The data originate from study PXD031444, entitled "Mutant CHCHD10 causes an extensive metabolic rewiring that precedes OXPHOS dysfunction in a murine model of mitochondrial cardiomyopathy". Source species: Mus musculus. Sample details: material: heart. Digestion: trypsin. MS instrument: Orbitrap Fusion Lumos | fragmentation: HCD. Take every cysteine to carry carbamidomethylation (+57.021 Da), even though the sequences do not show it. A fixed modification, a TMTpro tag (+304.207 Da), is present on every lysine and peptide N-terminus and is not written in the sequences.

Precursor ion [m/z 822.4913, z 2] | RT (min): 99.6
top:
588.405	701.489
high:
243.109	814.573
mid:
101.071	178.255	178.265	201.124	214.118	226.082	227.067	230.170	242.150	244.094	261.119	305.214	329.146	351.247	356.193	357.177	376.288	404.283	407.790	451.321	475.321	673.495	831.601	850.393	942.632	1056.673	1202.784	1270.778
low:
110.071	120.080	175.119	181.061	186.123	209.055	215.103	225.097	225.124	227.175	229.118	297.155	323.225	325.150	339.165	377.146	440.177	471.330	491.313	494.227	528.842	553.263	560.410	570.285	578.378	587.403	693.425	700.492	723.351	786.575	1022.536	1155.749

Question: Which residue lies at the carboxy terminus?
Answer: N (asparagine).

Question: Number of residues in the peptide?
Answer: The peptide is 12 residues long.

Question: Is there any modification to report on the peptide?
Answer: No.

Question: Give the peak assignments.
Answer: 261.119: y2 +QN, 404.283: b1 +V, 475.321: b2 +A, 588.405: b3 +L, 701.489: b4 +I, 814.573: b5 +L, 942.632: b6 +Q, 1056.673: b7 +N, 1155.749: b8 +V, 1270.778: b9 +D, 243.109: y2-H2O, 244.094: y2-NH3, 356.193: y3-H2O, 357.177: y3-NH3, 570.285: y5-H2O, 376.288: a1, 560.410: a3, 673.495: a4, 786.575: a5, 186.123: internal-NV-CO, 201.124: internal-DL-CO, 214.118: internal-NV, 215.103: internal-VD, 227.175: internal-LI, 229.118: internal-DL, 242.150: internal-LQ, 329.146: internal-NVD, 101.071: Q immonium, 305.214: tag ion

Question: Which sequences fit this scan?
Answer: VALILQNVDLQN
Confidence: very high

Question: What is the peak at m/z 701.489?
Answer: m/z 701.489 is due to b4, that is, the first 4 residues (VALI), charge 1+.

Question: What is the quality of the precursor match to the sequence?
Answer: The theoretical value, m/z 822.4862, yields a relative error of +6.2 ppm.